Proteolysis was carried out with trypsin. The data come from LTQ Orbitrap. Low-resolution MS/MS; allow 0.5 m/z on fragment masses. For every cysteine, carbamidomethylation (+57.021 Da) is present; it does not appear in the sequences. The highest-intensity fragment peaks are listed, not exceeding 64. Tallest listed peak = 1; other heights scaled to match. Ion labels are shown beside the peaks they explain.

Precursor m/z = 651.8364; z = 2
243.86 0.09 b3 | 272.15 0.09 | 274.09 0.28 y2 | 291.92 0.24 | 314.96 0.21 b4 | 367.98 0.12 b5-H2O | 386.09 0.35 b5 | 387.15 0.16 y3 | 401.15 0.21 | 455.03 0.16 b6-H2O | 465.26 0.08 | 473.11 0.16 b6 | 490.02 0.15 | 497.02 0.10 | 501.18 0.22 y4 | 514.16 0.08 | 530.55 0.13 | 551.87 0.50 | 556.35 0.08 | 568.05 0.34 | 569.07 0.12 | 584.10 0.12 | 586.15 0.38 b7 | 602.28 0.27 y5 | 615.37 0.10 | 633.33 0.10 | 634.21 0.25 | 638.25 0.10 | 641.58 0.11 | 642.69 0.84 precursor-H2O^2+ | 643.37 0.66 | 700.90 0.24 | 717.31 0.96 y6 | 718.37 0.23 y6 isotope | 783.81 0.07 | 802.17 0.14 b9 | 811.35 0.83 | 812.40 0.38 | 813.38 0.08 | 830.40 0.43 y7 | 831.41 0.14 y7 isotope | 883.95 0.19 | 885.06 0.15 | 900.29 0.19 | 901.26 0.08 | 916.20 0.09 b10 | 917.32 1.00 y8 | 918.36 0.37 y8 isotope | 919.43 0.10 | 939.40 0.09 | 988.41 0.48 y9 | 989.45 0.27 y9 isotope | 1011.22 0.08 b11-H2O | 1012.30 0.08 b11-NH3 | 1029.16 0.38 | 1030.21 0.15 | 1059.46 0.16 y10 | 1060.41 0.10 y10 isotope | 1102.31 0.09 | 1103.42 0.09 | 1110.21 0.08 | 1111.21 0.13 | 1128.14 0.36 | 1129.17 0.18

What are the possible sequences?
DGAAASLDTNIVR 99%

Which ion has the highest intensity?
m/z 917.32 is identified as y8, representing the last 8 residues (SLDTNIVR), charge 1+.